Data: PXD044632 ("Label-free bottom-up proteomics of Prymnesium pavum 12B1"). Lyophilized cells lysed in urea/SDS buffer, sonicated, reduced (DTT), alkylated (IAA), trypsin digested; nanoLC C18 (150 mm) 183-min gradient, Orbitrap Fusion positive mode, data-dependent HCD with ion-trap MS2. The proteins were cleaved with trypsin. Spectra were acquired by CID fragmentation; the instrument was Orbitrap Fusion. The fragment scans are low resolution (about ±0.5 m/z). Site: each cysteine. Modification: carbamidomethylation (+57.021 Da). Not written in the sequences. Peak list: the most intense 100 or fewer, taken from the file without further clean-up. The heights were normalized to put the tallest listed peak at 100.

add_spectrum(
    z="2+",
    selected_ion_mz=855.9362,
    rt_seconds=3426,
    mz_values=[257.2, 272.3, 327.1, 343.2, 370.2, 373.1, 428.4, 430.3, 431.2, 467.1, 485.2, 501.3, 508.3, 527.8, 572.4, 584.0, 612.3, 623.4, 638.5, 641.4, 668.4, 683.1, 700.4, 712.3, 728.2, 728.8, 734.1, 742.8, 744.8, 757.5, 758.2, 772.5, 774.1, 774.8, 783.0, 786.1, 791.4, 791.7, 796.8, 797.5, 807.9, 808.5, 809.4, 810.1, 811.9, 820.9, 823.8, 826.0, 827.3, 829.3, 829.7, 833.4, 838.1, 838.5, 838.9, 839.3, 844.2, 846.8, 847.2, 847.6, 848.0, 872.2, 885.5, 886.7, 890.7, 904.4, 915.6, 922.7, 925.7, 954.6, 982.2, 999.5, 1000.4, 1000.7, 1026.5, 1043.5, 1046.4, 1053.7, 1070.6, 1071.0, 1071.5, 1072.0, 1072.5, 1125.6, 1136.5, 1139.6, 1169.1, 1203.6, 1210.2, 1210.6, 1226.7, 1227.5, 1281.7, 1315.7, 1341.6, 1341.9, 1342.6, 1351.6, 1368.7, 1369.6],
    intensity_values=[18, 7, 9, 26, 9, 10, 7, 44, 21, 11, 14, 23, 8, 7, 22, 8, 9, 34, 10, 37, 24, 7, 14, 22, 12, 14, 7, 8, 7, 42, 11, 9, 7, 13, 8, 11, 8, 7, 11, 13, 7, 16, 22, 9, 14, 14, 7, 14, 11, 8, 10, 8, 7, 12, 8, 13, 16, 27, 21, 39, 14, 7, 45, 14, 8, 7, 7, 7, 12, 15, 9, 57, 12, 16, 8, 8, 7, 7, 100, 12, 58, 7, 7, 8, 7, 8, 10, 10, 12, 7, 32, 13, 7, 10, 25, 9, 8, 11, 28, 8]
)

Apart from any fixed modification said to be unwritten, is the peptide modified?
No, none.

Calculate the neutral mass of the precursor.
Take the m/z, subtract 1.00728, multiply what remains by 2, and you get 1709.858 Da.

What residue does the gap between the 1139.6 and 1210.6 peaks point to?
Subtraction gives 71.0, which matches the residue mass of alanine (A) (71.0).

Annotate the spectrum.
y13 1070.6; y12 999.5; y11 885.5; y4 430.3; y9 757.5; b7 641.4; b7-H2O 623.4; y15 1226.7; b17 1368.7; precursor-H2O^2 846.8; y3 343.2; y16 1341.6; y5 501.3; y6 572.4; b8 712.3; b9-NH3 809.4; b3 257.2; b11 954.6; y8 700.4; b5 485.2; y15+i 1227.5; y12+i 1000.4; b17-NH3 1351.6; b4 370.2; b14 1139.6; b17+i 1369.6; y13-NH3 1053.7; b16 1281.7; b15 1210.6

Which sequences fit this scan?
GQALDGVANGAGGAAASPVK
Confidence: confident
Next best: none

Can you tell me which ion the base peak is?
m/z 1070.6 is assigned as y13, that is, the last 13 residues (ANGAGGAAASPVK), charge 1+.